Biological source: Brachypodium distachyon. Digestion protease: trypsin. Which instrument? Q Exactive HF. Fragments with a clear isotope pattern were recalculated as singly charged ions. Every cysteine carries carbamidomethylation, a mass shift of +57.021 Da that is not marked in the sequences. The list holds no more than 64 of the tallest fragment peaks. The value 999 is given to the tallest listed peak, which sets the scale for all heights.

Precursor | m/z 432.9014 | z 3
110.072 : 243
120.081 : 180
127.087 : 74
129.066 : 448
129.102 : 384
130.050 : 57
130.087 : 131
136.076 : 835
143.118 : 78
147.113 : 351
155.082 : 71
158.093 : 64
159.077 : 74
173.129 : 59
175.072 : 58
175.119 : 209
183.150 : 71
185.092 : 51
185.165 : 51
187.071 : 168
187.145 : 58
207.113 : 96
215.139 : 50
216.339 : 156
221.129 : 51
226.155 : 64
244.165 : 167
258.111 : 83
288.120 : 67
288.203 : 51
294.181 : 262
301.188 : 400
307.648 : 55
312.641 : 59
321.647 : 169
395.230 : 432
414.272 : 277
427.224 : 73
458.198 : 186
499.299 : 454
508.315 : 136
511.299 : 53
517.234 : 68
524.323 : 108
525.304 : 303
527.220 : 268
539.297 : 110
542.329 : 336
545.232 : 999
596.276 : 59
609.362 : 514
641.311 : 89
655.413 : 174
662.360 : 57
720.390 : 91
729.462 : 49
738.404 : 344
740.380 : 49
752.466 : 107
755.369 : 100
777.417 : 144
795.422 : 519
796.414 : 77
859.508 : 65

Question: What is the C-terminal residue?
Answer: Lysine [K].

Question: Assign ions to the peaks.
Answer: y1 (147.113), y2 (244.165), y3 (301.188), y4 (414.272), y5 (542.329), y6 (655.413), y7 (752.466), b4 (458.198), b5 (545.232), b6(2+) (321.647), b7 (755.369), y1-H2O (129.102), y1-NH3 (130.087), y2-H2O (226.155), y5-NH3 (525.304), b5-H2O (527.220), b6-H2O(2+) (312.641), a5 (517.234), precursor-NH3(3+) (427.224)

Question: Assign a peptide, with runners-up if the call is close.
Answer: ERGDSPLQLGPK - secure, 99%

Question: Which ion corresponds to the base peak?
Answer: m/z: 545.232 | Ion: b5 | Description: the first 5 residues (ERGDS), charge 1+

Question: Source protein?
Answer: MPBQ/MBSQ family SAM-binding methyltransferase profile domain-containing protein (LOC100837610, I1IGE7), residues 292 to 303.